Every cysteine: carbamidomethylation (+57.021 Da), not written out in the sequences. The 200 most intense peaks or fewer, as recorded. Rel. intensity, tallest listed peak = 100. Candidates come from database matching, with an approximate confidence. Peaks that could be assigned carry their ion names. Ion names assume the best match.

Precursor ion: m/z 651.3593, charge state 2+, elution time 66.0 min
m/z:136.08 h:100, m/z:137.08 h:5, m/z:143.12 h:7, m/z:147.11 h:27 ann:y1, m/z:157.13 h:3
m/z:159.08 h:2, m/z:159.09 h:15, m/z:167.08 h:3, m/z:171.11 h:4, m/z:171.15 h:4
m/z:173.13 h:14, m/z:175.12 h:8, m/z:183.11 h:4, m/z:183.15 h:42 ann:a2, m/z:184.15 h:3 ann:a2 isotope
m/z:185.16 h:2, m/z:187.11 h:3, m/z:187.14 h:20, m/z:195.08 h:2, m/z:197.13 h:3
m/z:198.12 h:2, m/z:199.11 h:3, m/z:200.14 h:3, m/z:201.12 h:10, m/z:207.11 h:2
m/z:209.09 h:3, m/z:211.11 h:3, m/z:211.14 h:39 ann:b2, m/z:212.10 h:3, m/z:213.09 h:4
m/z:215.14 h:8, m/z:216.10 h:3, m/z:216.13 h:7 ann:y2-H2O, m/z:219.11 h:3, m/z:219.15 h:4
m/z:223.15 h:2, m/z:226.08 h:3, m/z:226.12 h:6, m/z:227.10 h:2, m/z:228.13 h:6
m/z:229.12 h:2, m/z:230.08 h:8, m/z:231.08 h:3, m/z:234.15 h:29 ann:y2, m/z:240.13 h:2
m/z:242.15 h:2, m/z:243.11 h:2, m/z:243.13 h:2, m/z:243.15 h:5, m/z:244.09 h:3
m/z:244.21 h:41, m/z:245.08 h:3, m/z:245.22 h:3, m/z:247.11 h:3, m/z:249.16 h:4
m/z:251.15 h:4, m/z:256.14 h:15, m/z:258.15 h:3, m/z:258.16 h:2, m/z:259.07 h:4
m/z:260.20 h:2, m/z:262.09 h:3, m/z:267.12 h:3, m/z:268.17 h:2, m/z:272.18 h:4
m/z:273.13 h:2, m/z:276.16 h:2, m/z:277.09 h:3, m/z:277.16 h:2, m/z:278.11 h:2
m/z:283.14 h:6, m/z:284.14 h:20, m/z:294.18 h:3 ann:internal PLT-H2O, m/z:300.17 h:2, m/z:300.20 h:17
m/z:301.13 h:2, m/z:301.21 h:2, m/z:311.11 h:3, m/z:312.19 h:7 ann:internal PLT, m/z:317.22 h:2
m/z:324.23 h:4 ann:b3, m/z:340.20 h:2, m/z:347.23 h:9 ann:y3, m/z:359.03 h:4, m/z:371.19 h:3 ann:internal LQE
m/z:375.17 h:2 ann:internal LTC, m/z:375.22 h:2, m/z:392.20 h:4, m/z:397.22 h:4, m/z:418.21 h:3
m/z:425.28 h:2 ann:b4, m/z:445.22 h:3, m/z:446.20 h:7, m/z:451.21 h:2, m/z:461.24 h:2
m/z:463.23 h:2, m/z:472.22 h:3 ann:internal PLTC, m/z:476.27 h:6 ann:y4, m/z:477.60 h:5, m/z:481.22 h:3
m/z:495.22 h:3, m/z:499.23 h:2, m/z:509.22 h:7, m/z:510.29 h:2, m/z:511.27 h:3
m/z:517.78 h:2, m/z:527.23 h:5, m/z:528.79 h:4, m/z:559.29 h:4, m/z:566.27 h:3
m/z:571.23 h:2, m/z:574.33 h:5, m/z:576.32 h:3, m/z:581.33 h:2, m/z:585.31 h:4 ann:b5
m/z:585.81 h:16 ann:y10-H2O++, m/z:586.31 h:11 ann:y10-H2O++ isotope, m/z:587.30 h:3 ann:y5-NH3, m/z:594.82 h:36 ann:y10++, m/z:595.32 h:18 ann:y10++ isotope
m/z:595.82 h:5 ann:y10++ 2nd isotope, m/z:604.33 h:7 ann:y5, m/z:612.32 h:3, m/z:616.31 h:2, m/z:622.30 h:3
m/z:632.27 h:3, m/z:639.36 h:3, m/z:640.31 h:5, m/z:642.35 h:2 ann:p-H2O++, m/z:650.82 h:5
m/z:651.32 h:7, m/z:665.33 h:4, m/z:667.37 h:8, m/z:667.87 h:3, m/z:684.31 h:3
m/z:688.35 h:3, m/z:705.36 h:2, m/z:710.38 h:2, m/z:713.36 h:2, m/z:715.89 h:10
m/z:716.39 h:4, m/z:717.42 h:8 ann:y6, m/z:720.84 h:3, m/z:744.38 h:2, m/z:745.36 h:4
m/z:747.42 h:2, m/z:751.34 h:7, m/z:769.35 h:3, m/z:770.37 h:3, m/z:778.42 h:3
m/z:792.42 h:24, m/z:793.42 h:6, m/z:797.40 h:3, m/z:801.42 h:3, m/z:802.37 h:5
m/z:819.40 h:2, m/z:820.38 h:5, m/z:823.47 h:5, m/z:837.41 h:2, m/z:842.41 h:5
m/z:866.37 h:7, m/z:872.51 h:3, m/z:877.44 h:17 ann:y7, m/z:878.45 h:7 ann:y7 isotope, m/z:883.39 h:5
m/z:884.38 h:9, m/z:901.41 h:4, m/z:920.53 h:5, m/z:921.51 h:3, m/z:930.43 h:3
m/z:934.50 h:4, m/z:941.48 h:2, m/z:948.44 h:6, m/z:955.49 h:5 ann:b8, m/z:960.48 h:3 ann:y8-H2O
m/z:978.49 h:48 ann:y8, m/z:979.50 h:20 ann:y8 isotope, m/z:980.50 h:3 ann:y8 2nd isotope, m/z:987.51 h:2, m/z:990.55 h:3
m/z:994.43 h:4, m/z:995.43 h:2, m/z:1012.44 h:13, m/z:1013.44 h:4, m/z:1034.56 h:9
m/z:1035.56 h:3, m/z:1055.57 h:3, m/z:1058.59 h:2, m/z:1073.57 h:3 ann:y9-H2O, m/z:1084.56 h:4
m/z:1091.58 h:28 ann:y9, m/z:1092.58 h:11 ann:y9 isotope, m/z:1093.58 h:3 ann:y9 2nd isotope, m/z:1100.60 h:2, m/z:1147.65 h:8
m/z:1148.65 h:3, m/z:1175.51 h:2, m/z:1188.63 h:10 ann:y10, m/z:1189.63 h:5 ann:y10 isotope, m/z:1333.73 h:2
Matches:
#1 LPLTCLQELSK [0.99]
PTMs: only the fixed ones; Bond coverage: 10 of 10; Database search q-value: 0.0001; Precursor neutral mass: 1300.704 Da; Order not shown by the fragments: none

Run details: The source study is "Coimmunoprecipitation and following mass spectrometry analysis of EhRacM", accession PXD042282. Sample species: Entamoeba histolytica HM-1:IMSS. Conditions of this sample: strain: HM-1:IMSS; material: trophozoites; genotype: empty vector (pEhEx-HA mock); treatment: DSP crosslinking; medium: BIS medium; extract: anti-HA co-immunoprecipitation eluate. The proteins underwent trypsin digestion. Spectrometer: Orbitrap Fusion Lumos.